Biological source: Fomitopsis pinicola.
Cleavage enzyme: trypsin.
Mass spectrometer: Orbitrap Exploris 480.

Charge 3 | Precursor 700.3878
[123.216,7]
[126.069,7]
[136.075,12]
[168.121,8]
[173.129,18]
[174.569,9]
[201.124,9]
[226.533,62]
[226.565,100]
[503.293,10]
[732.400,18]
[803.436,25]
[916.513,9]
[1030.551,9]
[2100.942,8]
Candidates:
- SLGAIASEVGIANLATQGLGTR, probable
Modified residues: none
Chemical formula: C89H155N27O31
Monoisotopic mass: 2098.1382 Da
Error: +1.6 ppm
Bond coverage: 6 of 21
Protein match: Mitochondrial carrier protein (FOMPIDRAFT_1023356, S8E8D5)
Measured neutral mass: 2098.142 Da
Peak annotations: 173.129 is a2; 201.124 is b2; 503.293 is y5; 732.400 is y7; 803.436 is y8; 916.513 is y9; 1030.551 is y10